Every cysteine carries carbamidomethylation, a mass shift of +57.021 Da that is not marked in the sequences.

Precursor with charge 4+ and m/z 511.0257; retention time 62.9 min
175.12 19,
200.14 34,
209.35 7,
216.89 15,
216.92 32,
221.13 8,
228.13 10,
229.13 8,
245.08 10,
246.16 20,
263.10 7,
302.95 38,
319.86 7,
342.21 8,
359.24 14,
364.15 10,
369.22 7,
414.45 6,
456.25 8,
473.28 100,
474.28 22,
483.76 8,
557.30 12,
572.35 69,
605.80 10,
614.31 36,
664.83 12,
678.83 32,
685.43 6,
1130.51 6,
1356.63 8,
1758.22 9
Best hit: NIKHSGNITFDEIVNIAR
Estimated probability: 0.90
Modified residues: none
Chemical formula: C89H145N27O28
Calculated mass: 2040.0752 Da
Precursor error: -0.8 ppm
Explained intensity: 67%
Cleavages seen: 8 of 17
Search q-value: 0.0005
From protein: Large ribosomal subunit protein uL11 (RPL12, P30050)
Organism: Homo sapiens
Explained peaks:
  175.12 y1 +R
  246.16 y2 +A
  359.24 y3 +I
  473.28 y4 +N
  572.35 y5 +V
  685.43 y6 +I
  228.13 b2 +NI
  614.31 b11^2+
  678.83 b12^2+ +E
  229.13 y2-NH3
  342.21 y3-NH3
  456.25 y4-NH3
  605.80 b11-NH3^2+
  200.14 a2
  245.08 internal DE
  263.10 internal FD
  364.15 internal TFD

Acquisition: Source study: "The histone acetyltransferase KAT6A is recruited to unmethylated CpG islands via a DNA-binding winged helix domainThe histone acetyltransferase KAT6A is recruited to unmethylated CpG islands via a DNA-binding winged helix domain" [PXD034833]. Organism: Homo sapiens. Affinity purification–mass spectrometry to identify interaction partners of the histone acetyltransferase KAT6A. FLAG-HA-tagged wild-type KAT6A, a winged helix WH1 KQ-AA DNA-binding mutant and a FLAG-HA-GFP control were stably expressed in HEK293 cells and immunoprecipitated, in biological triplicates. Experimental condition: strain: HEK293; material: cells; extract: FLAG immunoprecipitation. Digestion: trypsin. Mass spectrometer Q Exactive HF, fragmentation HCD.